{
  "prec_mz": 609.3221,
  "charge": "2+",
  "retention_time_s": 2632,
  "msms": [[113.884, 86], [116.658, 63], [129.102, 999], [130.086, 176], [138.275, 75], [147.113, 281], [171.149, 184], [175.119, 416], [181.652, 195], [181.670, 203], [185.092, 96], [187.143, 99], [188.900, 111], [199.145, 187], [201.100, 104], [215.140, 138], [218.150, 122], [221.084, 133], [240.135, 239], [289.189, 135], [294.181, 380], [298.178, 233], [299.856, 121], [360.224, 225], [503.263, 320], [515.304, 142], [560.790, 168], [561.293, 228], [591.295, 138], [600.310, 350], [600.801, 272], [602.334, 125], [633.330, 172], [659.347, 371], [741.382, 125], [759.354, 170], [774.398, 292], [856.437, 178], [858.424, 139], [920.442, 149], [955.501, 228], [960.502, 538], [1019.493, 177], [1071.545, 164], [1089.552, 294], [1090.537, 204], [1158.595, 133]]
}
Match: KESVEDAVAAAK
How sure: 99%
Modified residues: none | Calculated monoisotopic mass: 1216.6299 Da | Share of listed intensity explained: 45% | Backbone bonds with an ion: 8 of 11
Fragment assignments: 129.10 y1-H2O, 130.09 y1-NH3, 147.11 y1, 218.15 y2, 240.14 b2-H2O, 289.19 y3, 360.22 y4, 600.31 precursor-H2O(2+), 600.80 precursor-NH3(2+), 759.35 b7, 774.40 y8, 856.44 y9-NH3, 858.42 b8, 960.50 y10, 1071.55 b11, 1089.55 y11

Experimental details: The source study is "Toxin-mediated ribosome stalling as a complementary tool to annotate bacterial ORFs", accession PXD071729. The material is from Mycobacterium tuberculosis H37Rv. For digestion, trypsin was used. Instrument: Orbitrap Eclipse.